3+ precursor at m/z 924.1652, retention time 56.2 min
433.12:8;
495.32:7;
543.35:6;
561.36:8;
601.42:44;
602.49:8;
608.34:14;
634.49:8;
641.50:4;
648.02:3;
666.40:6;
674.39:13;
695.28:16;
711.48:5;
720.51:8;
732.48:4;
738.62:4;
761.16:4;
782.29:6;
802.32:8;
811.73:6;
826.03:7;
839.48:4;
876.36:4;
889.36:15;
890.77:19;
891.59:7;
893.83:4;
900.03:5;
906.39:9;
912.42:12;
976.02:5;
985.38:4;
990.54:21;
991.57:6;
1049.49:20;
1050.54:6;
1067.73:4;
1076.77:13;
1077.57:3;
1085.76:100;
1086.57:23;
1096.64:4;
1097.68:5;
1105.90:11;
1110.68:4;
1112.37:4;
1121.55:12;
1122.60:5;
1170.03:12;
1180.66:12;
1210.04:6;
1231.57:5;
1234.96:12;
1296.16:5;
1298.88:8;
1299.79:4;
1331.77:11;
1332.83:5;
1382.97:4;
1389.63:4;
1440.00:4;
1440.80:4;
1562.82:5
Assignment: KLFLVPPTAQLSSGPIMTSQLQEER - almost certain, 99%
Modifications: none
Calculated mass: 2769.4735 Da
Precursor mass error: +0.1 ppm
Bond coverage: 13 of 24
Precursor neutral mass: 2769.474 Da
Explained peaks:
* 433.12 = y3
* 543.35 = y4-H2O
* 561.36 = y4
* 601.42 = b5
* 602.49 = b5 13C
* 666.40 = y11^2
* 674.39 = y5
* 695.28 = y12^2
* 720.51 = b14^2
* 738.62 = y13^2
* 802.32 = y6
* 889.36 = y7
* 990.54 = y8
* 991.57 = y8 13C
* 1049.49 = b20^2
* 1067.73 = a10
* 1076.77 = y20-H2O^2
* 1085.76 = y20^2
* 1105.90 = b21^2
* 1121.55 = y9
* 1122.60 = y9 13C
* 1170.03 = b22^2
* 1298.88 = b24^2
* 1331.77 = y11
* 1332.83 = y11 13C
* 1382.97 = b13
* 1440.00 = b14
* 1440.80 = b14 13C
* 1562.82 = y14

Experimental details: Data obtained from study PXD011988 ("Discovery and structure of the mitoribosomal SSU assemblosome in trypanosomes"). Organism: Trypanosoma brucei brucei TREU927. Peptides were generated by digestion with trypsin. The mass spectrometer used for acquisition was LTQ Orbitrap Elite. Fragment tolerance: 0.5 m/z.